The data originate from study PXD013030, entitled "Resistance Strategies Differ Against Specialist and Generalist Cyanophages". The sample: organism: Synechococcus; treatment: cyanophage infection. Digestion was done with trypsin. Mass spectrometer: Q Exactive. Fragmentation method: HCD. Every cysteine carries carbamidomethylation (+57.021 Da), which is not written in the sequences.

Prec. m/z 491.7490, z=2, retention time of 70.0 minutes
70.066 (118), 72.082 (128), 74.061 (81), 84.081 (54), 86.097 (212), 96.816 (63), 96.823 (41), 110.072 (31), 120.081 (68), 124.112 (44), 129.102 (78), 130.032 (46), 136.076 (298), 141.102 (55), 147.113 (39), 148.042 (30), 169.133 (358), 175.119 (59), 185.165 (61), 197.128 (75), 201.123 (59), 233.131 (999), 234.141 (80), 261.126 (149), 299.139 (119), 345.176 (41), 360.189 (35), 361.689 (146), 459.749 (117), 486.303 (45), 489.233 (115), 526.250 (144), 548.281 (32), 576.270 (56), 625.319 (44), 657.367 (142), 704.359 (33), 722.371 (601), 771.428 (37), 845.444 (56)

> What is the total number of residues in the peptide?
It has 8 residues.

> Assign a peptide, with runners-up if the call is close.
M[Oxidation]LPVYESK
Reliability: 99%

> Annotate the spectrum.
70.066 = imm. P, 72.082 = imm. V, 84.081 = imm. K-NH3, 86.097 = imm. L/I, 129.102 = y1-H2O, 136.076 = imm. Y, 147.113 = y1, 197.128 = b2-CH4SO, 233.131 = a2, 234.141 = y2, 261.126 = b2, 345.176 = y3-H2O, 360.189 = internal PVY, 361.689 = y6^2, 459.749 = parent-CH4SO^2, 489.233 = internal PVYE, 526.250 = y4, 576.270 = internal PVYES, 625.319 = y5, 704.359 = y6-H2O, 722.371 = y6

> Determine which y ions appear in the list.
y1, y2, y4, y5 and y6.

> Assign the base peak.
Peak at m/z 233.131, assigned a2: the first 2 residues (ML), charge 1+, minus CO.

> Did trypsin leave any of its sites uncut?
Zero.

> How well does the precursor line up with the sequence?
We calculate m/z 491.7493, so the error is -0.7 ppm.